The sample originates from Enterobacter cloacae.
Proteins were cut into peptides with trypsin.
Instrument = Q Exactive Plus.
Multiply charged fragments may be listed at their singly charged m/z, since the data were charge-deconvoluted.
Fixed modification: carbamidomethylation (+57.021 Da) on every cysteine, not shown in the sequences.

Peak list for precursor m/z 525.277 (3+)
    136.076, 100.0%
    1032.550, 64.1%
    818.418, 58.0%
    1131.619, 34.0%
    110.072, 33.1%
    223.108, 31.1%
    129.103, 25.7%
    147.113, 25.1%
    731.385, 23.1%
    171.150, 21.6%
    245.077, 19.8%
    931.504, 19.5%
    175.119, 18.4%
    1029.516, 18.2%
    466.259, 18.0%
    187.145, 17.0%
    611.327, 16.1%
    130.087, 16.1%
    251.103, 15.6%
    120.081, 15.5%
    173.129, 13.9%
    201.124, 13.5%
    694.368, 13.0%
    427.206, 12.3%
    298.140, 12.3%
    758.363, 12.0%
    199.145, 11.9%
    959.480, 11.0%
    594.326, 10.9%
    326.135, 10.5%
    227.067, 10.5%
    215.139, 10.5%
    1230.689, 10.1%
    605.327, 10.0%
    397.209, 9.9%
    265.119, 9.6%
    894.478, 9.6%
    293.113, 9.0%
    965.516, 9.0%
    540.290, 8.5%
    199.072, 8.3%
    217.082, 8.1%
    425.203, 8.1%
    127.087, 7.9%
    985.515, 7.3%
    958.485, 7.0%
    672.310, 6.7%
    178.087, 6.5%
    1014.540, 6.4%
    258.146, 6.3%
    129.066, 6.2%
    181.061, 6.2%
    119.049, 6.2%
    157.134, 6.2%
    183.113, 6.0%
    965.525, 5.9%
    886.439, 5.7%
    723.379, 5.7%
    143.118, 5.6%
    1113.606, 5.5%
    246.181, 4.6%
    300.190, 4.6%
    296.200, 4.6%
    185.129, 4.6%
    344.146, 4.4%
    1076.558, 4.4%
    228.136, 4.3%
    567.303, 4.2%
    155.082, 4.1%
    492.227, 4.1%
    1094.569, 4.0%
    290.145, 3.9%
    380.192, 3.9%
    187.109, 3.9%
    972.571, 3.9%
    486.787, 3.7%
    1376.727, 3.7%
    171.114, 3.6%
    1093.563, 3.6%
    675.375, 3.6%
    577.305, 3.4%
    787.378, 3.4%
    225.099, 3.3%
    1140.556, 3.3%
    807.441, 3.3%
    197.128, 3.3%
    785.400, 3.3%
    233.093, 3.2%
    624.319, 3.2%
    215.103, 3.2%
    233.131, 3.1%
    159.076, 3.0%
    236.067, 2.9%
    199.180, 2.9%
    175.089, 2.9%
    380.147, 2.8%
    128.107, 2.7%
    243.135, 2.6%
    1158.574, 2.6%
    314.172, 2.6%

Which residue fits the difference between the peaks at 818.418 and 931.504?
Between the peaks lies a gap of 113.086, matching leucine or isoleucine (L/I), for which the residue mass is 113.084.

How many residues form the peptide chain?
Peptide length = 14 residues.

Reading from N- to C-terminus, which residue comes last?
Lysine [K].

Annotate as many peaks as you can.
147.113 → y1 +K
246.181 → y2 +V
594.326 → y5 +QGY
731.385 → y6 +H
818.418 → y7 +S
931.504 → y8 +L
1032.550 → y9 +T
1131.619 → y10 +V
1230.689 → y11 +V
245.077 → b2 +ED
344.146 → b3 +V
129.103 → y1-H2O
130.087 → y1-NH3
577.305 → y5-NH3
1014.540 → y9-H2O
1113.606 → y10-H2O
227.067 → b2-H2O
326.135 → b3-H2O
425.203 → b4-H2O
217.082 → a2
171.150 → int. VV-CO
173.129 → int. VT-CO
183.113 → int. VT-H2O
187.109 → int. DV-CO
187.145 → int. TL-CO
197.128 → int. TL-H2O
199.145 → int. VV
201.124 → int. VT
215.103 → int. DV
215.139 → int. TL
225.099 → int. SH
300.190 → int. VVT
314.172 → int. DVV
110.072 → Imm-H
136.076 → Imm-Y

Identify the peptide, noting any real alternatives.
EDVVVTLSHQGYVK
Probability correct: 99%

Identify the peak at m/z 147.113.
The ion at m/z 147.113 is y1, corresponding to the last residue (K), charge 1+.